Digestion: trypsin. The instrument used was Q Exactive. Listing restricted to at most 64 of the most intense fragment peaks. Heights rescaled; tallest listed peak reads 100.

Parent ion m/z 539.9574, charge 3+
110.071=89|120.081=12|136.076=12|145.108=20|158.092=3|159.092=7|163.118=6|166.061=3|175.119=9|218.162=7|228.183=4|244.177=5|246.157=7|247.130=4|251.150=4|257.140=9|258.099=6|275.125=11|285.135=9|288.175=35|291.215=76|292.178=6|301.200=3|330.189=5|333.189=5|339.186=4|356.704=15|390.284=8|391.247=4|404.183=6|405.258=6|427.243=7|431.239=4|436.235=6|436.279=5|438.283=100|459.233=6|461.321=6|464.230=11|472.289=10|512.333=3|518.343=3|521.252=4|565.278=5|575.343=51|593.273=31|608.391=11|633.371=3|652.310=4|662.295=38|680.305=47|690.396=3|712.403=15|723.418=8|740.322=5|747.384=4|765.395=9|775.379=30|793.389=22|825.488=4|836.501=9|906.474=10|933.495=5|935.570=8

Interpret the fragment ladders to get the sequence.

The precursor appears at m/z 539.9574 with charge 3+; its neutral mass is 1616.850 Da.

The y series goes from the C-terminus, and its starting value is water plus a proton (19.018):
y1 291.215: +272.197 = K(+144.10)
y2 438.283: +147.068 = F
y3 575.343: +137.060 = H
y4 712.403: +137.060 = H
y5 825.488: +113.085 = L/I
Between the last y ion and the whole peptide (MH+): 792.37 = an unassigned stretch

Reading from the N-terminal end, the b series starts at a proton (1.007):
b1 246.157: +245.150 = T with the terminal +144.10
b2 333.189: +87.032 = S
b3 464.230: +131.041 = M
b4 593.273: +129.043 = E
b5 680.305: +87.032 = S
b6 793.389: +113.084 = L/I
b7 906.474: +113.085 = L/I

The matching sequence is (+144.10)-TSMESLIHHFK(+144.10), which has a calculated mass of 1616.859 Da. Telling L from I takes more than these masses.

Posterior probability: 99%
Matched peaks: {"438.283": "y2", "110.071": "immonium H", "291.215": "y1", "575.343": "y3", "680.305": "b5", "662.295": "b5-H2O", "288.175": "y3²⁺", "593.273": "b4", "775.379": "b6-H2O", "793.389": "b6", "145.108": "cleaved tag", "712.403": "y4", "356.704": "y4²⁺", "120.081": "immonium F", "275.125": "int HH", "464.230": "b3", "906.474": "b7", "765.395": "a6", "285.135": "int HF", "257.140": "int HF-CO", "246.157": "b1", "218.162": "a1", "436.235": "a3", "333.189": "b2", "565.278": "a4", "652.310": "a5", "247.130": "int HH-CO", "825.488": "y5", "251.150": "int IH"}